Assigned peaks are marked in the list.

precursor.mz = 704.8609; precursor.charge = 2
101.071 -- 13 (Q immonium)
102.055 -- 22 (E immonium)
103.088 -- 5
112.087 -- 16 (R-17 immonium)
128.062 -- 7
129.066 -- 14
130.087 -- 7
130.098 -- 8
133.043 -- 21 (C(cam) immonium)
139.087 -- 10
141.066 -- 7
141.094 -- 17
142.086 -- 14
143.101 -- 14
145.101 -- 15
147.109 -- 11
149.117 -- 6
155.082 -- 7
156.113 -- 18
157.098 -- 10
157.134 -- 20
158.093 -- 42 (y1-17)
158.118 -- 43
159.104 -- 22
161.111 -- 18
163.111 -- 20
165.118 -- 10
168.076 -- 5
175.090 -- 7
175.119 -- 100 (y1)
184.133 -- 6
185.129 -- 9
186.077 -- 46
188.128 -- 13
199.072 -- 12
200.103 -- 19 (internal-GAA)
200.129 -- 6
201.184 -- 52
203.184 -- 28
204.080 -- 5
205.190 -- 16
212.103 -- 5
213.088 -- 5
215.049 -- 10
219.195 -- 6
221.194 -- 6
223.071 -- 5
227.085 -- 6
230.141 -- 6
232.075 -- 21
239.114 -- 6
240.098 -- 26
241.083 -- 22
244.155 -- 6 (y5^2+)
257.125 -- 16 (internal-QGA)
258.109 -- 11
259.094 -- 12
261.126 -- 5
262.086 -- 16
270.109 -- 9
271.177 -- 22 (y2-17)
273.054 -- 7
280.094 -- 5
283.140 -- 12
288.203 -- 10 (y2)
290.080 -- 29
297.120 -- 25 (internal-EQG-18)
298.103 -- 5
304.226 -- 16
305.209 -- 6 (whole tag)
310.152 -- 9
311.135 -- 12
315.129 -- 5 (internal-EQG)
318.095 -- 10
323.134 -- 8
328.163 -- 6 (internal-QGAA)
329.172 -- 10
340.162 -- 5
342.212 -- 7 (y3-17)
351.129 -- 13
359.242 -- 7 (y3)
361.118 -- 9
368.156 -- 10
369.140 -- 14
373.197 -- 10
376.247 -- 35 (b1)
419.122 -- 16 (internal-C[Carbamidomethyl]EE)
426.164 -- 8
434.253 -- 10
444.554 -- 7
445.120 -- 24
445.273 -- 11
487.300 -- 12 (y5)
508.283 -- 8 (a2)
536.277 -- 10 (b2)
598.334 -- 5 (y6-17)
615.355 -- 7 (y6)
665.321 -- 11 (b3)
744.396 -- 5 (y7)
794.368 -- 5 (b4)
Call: [iTRAQ8plex]-AC[Carbamidomethyl]EEQGAALR (99%)
Modified residues: an iTRAQ 8-plex tag on the N-terminus and carbamidomethylation on C2
Precursor error: -0.8 ppm
Explained intensity: 33%
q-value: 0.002
Protein: EMAP like 2 (Eml2, A0A8L2QPN8)
Protein positions: 95-104
Neutral mass: 1407.707 Da

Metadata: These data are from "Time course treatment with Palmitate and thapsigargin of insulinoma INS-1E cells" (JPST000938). Sampled organism(s): Rattus rattus. Sample details: material: INS-1E insulinoma cells; strain: INS-1E. Proteolytic enzyme: trypsin. Fragmentation was carried out by HCD, with LTQ Orbitrap Velos as the instrument.